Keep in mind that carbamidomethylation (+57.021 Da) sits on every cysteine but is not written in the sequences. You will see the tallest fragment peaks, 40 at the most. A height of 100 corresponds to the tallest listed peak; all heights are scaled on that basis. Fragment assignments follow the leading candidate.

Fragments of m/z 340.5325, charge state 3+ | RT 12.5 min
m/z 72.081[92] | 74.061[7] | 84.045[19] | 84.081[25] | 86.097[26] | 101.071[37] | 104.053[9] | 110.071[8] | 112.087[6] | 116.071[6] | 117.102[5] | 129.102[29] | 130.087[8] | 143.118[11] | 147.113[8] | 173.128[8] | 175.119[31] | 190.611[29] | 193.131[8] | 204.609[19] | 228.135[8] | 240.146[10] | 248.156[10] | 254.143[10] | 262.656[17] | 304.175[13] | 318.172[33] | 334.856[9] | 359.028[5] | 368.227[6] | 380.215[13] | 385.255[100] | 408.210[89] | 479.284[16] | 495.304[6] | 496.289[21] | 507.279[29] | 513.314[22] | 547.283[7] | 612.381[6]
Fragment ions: 175.12 -> y1 +R, 385.26 -> y3 +PI, 193.13 -> y3²⁺, 513.31 -> y4 +Q, 612.38 -> y5 +V, 408.21 -> b4, 204.61 -> b4²⁺, 507.28 -> b5 +V, 254.14 -> b5²⁺, 318.17 -> b6²⁺ +Q, 368.23 -> y3-NH3, 495.30 -> y4-H2O, 496.29 -> y4-NH3, 380.22 -> a4, 479.28 -> a5, 334.86 -> p-NH3³⁺, 228.14 -> int(VQ), 72.08 -> imm(V), 84.05 -> imm(Q-NH3), 86.10 -> imm(L/I), 101.07 -> imm(Q), 110.07 -> imm(H), 112.09 -> imm(R-NH3)
Best candidate: GRGHVQPIR (prob. 0.99)
Mods: none
Theoretical neutral mass: 1018.5784 Da
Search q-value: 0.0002
Residues the ladder does not order: G1-H4, P7-I8

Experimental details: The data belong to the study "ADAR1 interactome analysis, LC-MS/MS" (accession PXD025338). Species sampled: Homo sapiens. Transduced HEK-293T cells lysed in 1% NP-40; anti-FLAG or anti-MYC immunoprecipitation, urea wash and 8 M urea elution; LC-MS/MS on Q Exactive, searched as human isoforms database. Sample conditions: strain: HEK-293T; material: cells. Proteins were proteolysed with trypsin. Acquisition details: instrument Q Exactive, fragmentation HCD.